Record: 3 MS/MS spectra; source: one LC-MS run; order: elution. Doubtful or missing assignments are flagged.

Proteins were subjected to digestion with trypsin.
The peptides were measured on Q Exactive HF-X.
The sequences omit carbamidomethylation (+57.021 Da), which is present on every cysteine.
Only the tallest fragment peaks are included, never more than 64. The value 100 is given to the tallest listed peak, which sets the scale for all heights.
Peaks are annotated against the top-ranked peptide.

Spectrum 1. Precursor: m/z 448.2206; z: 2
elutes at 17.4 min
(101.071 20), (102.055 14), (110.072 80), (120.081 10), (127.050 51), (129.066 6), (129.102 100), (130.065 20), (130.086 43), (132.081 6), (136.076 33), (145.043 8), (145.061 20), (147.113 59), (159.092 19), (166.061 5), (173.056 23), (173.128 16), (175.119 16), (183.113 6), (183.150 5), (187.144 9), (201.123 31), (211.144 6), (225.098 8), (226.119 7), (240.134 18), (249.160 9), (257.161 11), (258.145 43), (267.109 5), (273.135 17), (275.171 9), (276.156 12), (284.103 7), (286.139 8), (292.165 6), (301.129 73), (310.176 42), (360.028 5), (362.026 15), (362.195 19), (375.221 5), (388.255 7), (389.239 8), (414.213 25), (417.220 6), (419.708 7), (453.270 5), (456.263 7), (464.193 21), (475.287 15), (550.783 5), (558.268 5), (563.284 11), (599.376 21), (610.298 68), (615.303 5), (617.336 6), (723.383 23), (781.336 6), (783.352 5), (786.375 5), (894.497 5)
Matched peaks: {"147.113": "y1", "310.176": "y2", "610.298": "y4", "723.383": "y5", "362.195": "y5²⁺", "419.708": "y6²⁺", "173.056": "b2", "286.139": "b3", "129.102": "y1-H2O", "130.086": "y1-NH3", "292.165": "y2-H2O", "145.061": "a2", "258.145": "a3", "414.213": "int. LYH", "464.193": "int. YHY", "110.072": "imm(H)", "136.076": "imm(Y)"}
Shortlist:
* GDLYHYK | 0.80
* something else | 0.20
Measured neutral mass: 894.427 Da

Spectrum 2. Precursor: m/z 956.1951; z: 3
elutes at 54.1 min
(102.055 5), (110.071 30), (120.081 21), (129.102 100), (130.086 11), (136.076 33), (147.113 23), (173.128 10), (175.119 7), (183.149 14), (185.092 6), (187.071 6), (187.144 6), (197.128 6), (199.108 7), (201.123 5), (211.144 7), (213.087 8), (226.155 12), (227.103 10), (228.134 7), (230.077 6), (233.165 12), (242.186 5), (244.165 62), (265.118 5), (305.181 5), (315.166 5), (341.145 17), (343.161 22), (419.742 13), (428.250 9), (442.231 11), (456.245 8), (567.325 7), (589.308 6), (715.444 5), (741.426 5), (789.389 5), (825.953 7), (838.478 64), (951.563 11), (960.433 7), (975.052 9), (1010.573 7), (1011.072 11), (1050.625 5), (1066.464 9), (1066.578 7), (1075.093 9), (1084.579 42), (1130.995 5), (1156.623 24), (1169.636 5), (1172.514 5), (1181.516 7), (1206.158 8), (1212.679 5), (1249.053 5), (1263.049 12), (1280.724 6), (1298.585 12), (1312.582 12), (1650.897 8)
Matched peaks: {"175.119": "y1", "741.426": "y6", "838.478": "y7", "419.742": "y7²⁺", "951.563": "y8", "1050.625": "y9", "1280.724": "y11", "1169.636": "b11", "233.165": "a2", "102.055": "imm(E)", "110.071": "imm(H)", "120.081": "imm(F)"}
Shortlist:
* LFSGSNTLHLVSTTKTEVIPPLIENR | 0.90
Theoretical neutral mass: 2865.5600 Da | Precursor mass error: +1.2 ppm | Bond coverage: 7 of 25 | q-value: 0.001 | Measured neutral mass: 2865.563 Da

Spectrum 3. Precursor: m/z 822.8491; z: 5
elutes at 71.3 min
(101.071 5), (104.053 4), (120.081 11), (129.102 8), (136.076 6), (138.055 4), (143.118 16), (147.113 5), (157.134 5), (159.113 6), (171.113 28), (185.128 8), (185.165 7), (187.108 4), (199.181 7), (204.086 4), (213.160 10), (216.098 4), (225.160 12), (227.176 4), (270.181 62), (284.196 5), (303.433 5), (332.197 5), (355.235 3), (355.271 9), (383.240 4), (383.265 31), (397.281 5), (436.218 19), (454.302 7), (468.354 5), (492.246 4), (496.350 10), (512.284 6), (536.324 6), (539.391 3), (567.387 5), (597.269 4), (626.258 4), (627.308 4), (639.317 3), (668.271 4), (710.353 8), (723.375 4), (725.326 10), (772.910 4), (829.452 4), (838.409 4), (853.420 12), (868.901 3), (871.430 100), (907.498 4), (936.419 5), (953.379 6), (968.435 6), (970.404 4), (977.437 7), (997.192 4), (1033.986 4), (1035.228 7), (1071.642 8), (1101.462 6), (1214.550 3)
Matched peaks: {"147.113": "y1", "159.113": "y4³⁺", "1071.642": "y10", "536.324": "y10²⁺", "723.375": "y14²⁺", "772.910": "y15²⁺", "829.452": "y16²⁺", "185.128": "b2", "332.197": "b3", "129.102": "y1-H2O", "157.134": "a2", "104.053": "imm(M)", "120.081": "imm(F)"}
Shortlist:
* AIFILNEANNLGMLDPNSVSLIILVSDGDPTVGELKLSK | 0.60
* something else | 0.40
Measured neutral mass: 4109.209 Da